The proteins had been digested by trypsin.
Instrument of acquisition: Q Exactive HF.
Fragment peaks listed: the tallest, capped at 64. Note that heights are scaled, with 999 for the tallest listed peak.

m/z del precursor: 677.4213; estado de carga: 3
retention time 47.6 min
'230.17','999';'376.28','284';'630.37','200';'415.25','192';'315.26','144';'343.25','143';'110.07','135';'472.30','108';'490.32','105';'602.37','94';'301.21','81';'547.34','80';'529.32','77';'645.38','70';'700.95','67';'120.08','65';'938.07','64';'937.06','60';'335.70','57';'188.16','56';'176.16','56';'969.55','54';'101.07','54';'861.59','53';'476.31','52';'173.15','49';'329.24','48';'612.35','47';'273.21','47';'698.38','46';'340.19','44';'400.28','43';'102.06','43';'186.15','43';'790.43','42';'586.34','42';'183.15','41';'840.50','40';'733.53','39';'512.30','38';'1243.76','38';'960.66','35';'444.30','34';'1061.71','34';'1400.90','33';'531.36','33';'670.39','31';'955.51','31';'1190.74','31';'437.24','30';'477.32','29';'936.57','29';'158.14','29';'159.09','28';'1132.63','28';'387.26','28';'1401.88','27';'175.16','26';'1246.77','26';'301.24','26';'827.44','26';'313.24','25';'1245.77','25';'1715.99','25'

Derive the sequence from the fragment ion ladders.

The precursor sits at m/z 677.4213 with charge 3+, so the neutral mass is 2029.242 Da.

Starting from water plus a proton (19.018), the y series reads from the C-terminus:
y1 376.28: +357.26 = K(+229.16)
y2 733.53: +357.25 = K(+229.16)
y3 861.59: +128.06 = Q
y4 960.66: +99.07 = V
y5 1061.71: +101.05 = T
y6 1190.74: +129.03 = E
Gap between the last y ion and the whole peptide (MH+): 839.51 = a stretch that the mass alone does not identify

The b ions, taken from the N-terminus, build up from a proton (1.007):
b1 343.25: +342.24 = L/I with the terminal +229.16
b2 472.30: +129.05 = E
b3 529.32: +57.02 = G
b4 630.37: +101.05 = T
b6 840.50: +210.13 = possibly L/I + P
b7 969.55: +129.05 = E

Reading, N- to C-terminus: (+229.16)-LEGT[gap 210.13]ETVQK(+229.16)K(+229.16) (unresolved stretches are given as masses). Mass does not tell L from I, so L stands for either.

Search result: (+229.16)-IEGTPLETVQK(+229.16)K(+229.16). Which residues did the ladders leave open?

- PL: calculated 210.137, observed 210.13
Calculated mass 2029.239 Da; observed 2029.242 Da.

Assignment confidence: 0.99
Peak labels: {"imm(Q)": 101.07, "imm(E)": 102.06, "tag ion": 230.17, "a1": 315.26, "int. PLE": 340.19, "b1": 343.25, "y1": 376.28, "a2": 444.30, "b2": 472.30, "b3": 529.32, "y5 2+": 531.36, "a4": 602.37, "b4-H2O": 612.35, "b4": 630.37, "y8 2+": 700.95, "y2": 733.53, "b6": 840.50, "y3": 861.59, "y4": 960.66, "b7": 969.55, "y5": 1061.71, "y6": 1190.74, "y8": 1400.90}